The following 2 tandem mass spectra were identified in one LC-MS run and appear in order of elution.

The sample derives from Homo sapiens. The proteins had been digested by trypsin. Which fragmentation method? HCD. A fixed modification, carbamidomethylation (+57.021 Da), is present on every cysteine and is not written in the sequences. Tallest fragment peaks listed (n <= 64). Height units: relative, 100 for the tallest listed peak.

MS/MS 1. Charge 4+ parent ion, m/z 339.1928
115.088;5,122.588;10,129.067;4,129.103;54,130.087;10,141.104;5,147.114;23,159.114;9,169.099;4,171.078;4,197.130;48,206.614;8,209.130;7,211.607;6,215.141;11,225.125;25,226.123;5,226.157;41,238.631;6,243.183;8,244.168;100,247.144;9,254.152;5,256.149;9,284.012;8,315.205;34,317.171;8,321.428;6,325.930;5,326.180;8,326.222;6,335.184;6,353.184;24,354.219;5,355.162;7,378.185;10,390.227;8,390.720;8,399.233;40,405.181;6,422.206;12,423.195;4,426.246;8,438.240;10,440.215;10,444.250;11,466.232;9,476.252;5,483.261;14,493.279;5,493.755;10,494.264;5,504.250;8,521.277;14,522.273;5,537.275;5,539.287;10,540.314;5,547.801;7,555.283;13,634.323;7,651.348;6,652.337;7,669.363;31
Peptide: ELQSVKPQEAPK
Chance of being right: 99%
Other contenders: nothing close
Molecular formula: C59H100N16O20
Observed mass: 1352.742 Da
Ions assigned: 244.168 = y(2), 129.103 = y(1)-H2O, 226.157 = y(2)-H2O, 399.233 = y(7)^2, 315.205 = y(3), 669.363 = y(6), 225.125 = b(2)-H2O, 353.184 = b(3)-H2O, 147.114 = y(1), 483.261 = int(KPQE), 555.283 = y(5)-NH3, 215.141 = a(2), 444.250 = y(4), 130.087 = y(1)-NH3, 440.215 = b(4)-H2O, 122.588 = y(2)^2, 539.287 = b(5)-H2O, 390.720 = y(7)-NH3^2, 326.180 = y(6)-H2O^2, 390.227 = y(7)-H2O^2, 547.801 = y(10)-NH3^2, 652.337 = y(6)-NH3, 355.162 = int(PQE), 651.348 = y(6)-H2O, 335.184 = y(6)^2, 354.219 = int(KPQ), 141.104 = int(AP-CO), 169.099 = int(AP)

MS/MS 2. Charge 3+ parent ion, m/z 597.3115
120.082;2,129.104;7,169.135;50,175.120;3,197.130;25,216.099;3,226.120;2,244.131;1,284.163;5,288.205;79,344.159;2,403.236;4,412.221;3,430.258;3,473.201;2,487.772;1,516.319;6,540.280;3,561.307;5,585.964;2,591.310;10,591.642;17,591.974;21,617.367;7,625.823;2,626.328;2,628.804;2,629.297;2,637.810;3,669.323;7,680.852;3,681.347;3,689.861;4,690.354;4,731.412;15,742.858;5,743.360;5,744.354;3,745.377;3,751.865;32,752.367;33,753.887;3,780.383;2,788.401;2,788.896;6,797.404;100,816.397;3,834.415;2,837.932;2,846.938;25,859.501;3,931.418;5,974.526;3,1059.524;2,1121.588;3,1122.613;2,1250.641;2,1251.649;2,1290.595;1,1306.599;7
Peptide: PVSQQEFDKNTLDLR
Chance of being right: 99%
Other contenders: nothing close
Molecular formula: C77H124N22O27
Observed mass: 1788.913 Da
Ions assigned: 797.404 = y(13)^2, 288.205 = y(2), 169.135 = a(2), 752.367 = b(13)^2+i, 751.865 = b(13)^2, 197.130 = b(2), 846.938 = y(14)^2, 591.974 = prec-NH3^3+i, 591.642 = prec-NH3^3, 731.412 = y(6), 591.310 = prec-H2O^3, 617.367 = y(5), 669.323 = b(6), 788.896 = y(13)-NH3^2, 516.319 = y(4), 743.360 = b(13)-NH3^2, 284.163 = b(3), 742.858 = b(13)-H2O^2, 561.307 = y(9)^2, 931.418 = b(8), 403.236 = y(3), 689.861 = y(11)^2, 859.501 = y(7), 974.526 = y(8), 216.099 = int(SQ), 637.810 = b(11)^2, 753.887 = y(12)^2, 430.258 = y(7)^2, 412.221 = b(4), 816.397 = b(7), 175.120 = y(1), 540.280 = b(5), 681.347 = y(11)-NH3^2, 745.377 = y(12)-NH3^2, 680.852 = y(11)-H2O^2, 626.328 = y(10)^2+i, 837.932 = y(14)-H2O^2, 473.201 = int(SQQE), 344.159 = int(SQQ), 1059.524 = b(9), 625.823 = y(10)^2, 1251.649 = y(10)+i, 788.401 = y(13)-H2O^2, 120.082 = immonium F, 629.297 = b(11)-NH3^2, 1250.641 = y(10), 628.804 = b(11)-H2O^2, 244.131 = int(DK), 487.772 = y(8)^2